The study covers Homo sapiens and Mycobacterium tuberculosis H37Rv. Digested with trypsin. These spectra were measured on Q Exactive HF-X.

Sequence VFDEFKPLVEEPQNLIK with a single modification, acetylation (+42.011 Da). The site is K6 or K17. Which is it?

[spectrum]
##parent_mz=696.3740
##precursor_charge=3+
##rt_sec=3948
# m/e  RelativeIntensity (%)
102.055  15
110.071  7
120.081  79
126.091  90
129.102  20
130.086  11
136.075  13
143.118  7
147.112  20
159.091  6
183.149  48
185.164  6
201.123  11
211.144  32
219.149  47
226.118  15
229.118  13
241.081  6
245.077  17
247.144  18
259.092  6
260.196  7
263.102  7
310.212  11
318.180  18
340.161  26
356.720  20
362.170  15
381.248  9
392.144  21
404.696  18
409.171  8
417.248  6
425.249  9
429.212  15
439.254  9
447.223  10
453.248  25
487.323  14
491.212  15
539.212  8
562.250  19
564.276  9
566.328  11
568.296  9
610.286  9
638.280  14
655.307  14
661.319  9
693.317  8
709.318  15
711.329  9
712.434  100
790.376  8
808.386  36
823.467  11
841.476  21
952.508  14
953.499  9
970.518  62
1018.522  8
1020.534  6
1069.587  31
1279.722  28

A fit to y6 at 712.434, b6 at 808.386 and y8 at 970.518 is obtained with K6 and not with K17. The modified site is K6, giving VFDEFK[+42.0106]PLVEEPQNLIK.

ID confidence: high, 90%
Peak annotations: 712.434 = y6 | 126.091 = imm K(ac)-NH3 | 120.081 = imm F | 970.518 = y8 | 183.149 = internal PL-CO | 219.149 = a2 | 808.386 = b6 | 211.144 = internal PL | 1069.587 = y9 | 1279.722 = y11 | 340.161 = internal PQN | 453.248 = internal PQNL | 392.144 = internal FDE | 841.476 = y7 | 147.112 = y1 | 356.720 = y6^2+ | 129.102 = y1-H2O | 562.250 = internal DEFK[+42.0106] | 247.144 = b2 | 404.696 = b6^2+ | 318.180 = internal FK[+42.0106] | 245.077 = internal DE | 362.170 = b3 | 226.118 = internal PQ | 102.055 = imm E | 429.212 = internal EFK[+42.0106]-H2O | 491.212 = b4 | 638.280 = b5 | 487.323 = y4 | 952.508 = y8-H2O | 229.118 = internal VE | 310.212 = internal PLV | 130.086 = y1-NH3 | 566.328 = internal PQNLI | 823.467 = y7-H2O | 201.123 = internal VE-CO | 447.223 = internal EFK[+42.0106] | 568.296 = internal PLVEE | 439.254 = internal PLVE | 610.286 = a5 | 381.248 = internal K[+42.0106]PL | 953.499 = y8-NH3 | 539.212 = internal FDEF | 1018.522 = b8 | 790.376 = b6-H2O | 263.102 = internal FD | 260.196 = y2 | 143.118 = imm K(ac) | 259.092 = internal EE | 241.081 = internal EE-H2O